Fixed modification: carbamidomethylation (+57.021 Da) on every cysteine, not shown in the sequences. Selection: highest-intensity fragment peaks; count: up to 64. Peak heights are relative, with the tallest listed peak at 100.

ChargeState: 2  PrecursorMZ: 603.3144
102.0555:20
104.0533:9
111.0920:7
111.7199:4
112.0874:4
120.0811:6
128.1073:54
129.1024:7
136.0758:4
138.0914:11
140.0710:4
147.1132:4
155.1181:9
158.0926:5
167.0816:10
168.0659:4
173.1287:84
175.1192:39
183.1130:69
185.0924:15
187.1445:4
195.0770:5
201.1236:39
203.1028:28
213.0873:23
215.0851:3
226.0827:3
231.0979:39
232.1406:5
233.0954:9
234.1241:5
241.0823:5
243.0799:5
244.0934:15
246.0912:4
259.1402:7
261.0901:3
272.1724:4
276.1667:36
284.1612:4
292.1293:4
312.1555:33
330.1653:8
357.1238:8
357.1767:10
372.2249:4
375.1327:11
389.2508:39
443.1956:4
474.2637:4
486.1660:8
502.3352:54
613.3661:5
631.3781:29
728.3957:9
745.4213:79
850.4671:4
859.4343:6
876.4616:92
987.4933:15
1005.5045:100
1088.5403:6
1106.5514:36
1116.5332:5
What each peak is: y_8 1005.5045, y_7 876.4616, a_2 173.1287, y_6 745.4213, b_2-H2O 183.1130, y_4 502.3352, y_1 175.1192, TE internal 231.0979, y_3 389.2508, b_2 201.1236, y_2 276.1667, y_9 1106.5514, b_3-H2O 312.1555, y_5 631.3781, TE-CO internal 203.1028, TE-H2O internal 213.0873, imm E 102.0555, NE internal 244.0934, y_8-H2O 987.4933, EMN internal 375.1327, NEL internal 357.1767, imm M 104.0533, EM-CO internal 233.0954, y_6-NH3 728.3957, b_3 330.1653, EMN-H2O internal 357.1238, y_2-NH3 259.1402, y_9-H2O 1088.5403, y_7-NH3 859.4343, y_5-H2O 613.3661, y_1-NH3 158.0926, EM-H2O internal 243.0799, MN internal 246.0912, y_3-NH3 372.2249, b_4-H2O 443.1956, imm R-NH3 112.0874, NE-H2O internal 226.0827, EM internal 261.0901
Candidate sequences:
* VTEMNELLTR, 0.99
Modifications: none; Formula: C50H88N14O18S; Theoretical neutral mass: 1204.6122 Da; Matched intensity: 83%; Bonds covered: 9 of 9; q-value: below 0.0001; Species: Homo sapiens; Measured neutral mass: 1204.614 Da; Termini: one end was not made by the enzyme; Order taken from the database: none

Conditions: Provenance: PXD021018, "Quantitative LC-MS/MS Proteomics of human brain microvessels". In terms of species, the sample is from Homo sapiens. The protease used was trypsin. Which instrument and fragmentation? Q Exactive HF and HCD.